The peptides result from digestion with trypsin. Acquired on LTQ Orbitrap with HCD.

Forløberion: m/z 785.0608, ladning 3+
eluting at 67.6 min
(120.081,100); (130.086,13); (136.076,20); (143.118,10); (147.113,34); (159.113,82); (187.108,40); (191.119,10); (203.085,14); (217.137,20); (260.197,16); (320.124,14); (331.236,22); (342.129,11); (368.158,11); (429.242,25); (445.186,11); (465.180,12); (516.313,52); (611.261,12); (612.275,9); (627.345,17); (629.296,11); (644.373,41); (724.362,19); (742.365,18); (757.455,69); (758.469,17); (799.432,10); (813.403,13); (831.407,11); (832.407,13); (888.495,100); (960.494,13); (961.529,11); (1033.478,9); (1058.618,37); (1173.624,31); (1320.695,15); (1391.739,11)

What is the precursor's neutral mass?
It is 2352.161 Da, since (m/z − 1.00728) × 3 gives that value.

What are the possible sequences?
SVEETTLAMAFDGIMLQGQALK
Conf.: 0.99

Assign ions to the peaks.
120.081  imm(F)
130.086  y1-17
147.113  y1
159.113  a2
187.108  b2
203.085  int AM
260.197  y2
320.124  int FDG
331.236  y3
445.186  b4
465.180  int MAFD
516.313  y5
627.345  y6-17
644.373  y6
742.365  b7-18
757.455  y7
813.403  b8-18
831.407  b8
888.495  y8
1033.478  b10
1058.618  y10
1173.624  y11
1320.695  y12
1391.739  y13